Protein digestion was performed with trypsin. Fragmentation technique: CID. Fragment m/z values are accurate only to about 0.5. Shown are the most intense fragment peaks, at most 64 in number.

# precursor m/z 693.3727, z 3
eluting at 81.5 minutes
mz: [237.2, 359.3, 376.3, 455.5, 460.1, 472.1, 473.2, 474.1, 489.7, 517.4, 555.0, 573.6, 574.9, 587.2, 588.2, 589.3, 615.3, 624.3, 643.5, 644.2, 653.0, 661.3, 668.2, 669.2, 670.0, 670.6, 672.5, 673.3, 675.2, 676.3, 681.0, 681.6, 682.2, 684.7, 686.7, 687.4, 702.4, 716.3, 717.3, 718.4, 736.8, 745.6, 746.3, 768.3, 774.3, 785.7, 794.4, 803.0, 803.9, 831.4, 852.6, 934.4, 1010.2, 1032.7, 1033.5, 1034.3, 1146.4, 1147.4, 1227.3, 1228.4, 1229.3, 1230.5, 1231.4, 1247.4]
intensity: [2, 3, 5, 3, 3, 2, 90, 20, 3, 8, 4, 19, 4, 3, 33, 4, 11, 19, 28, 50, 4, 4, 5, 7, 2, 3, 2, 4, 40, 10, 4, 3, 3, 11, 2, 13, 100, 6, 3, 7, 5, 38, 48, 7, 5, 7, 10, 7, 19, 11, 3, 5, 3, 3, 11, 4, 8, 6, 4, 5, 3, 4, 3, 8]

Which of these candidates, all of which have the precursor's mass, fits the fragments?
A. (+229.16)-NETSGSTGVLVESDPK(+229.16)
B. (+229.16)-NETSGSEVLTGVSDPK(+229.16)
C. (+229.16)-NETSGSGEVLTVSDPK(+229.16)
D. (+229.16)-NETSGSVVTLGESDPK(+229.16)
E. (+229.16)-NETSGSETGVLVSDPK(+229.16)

Candidate B, (+229.16)-NETSGSEVLTGVSDPK(+229.16). b and y ions that find a matching peak: 10 for A, 15 for B, 10 for C, 9 for D and 11 for E.

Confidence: 99%
Fragment annotation: 588.2 y3, 675.2 y4, 774.3 y5, 831.4 y6, 681.0 y11^2, 661.3 b4, 934.4 b7, 1033.5 b8, 517.4 b8^2, 1146.4 b9, 573.6 b9^2, 624.3 b10^2, 702.4 b12^2, 746.3 b13^2, 1230.5 b10-NH3, 615.3 b10-H2O^2, 473.2 y2 or b2, 644.2 b4-NH3 or b11-H2O^2, 794.4 b14-H2O^2 or y14-H2O^2, 687.4 p-H2O^3, 589.3 y3 M+1, 676.3 y4 M+1, 1034.3 b8 M+1, 1147.4 b9 M+1, 1231.4 b10-NH3 M+1